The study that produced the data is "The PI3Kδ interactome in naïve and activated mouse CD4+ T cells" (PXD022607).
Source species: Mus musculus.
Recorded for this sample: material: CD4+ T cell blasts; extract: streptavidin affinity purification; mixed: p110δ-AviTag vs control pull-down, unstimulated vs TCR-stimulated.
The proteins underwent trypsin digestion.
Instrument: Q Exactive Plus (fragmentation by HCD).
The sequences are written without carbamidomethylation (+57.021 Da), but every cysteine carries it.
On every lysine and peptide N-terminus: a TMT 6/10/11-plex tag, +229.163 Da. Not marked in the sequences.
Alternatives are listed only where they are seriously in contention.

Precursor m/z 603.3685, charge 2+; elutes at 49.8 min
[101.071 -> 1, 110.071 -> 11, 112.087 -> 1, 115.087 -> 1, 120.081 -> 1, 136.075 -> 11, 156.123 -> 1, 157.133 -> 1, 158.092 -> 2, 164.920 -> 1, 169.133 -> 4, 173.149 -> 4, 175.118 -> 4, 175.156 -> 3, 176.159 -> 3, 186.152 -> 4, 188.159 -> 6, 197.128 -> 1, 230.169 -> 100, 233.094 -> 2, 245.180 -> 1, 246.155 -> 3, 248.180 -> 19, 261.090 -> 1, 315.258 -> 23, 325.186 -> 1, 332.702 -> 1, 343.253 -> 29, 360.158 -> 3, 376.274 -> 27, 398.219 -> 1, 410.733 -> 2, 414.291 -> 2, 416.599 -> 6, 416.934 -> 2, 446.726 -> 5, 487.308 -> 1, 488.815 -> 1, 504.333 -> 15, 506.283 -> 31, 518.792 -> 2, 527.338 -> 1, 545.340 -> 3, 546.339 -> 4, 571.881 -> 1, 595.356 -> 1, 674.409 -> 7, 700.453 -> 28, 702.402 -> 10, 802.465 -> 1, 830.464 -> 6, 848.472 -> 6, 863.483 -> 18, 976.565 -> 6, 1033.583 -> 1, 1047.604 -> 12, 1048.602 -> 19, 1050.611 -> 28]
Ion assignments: whole tag 230.17 | a1 315.26 | internal VPAG 325.19 | b1 343.25 | internal M[Dioxidation]VP 360.16 | y1 376.27 | y3-NH3 487.31 | y3 504.33 | b2 506.28 | a4 674.41 | y5 700.45 | b4 702.40 | a6 802.47 | b6 830.46 | y6 863.48
Proposed peptides:
1. LM[Dioxidation]VPAGK | 0.85
2. something else | 0.15
Modified residues: dioxidation on M2
Molecular formula: C48[13C]8H98N10[15N]2O14S
Theoretical neutral mass: 1204.7255 Da
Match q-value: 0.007
Species: Mus musculus
Observed mass: 1204.722 Da
Residues the ladder does not order: V3-P4, A5-G6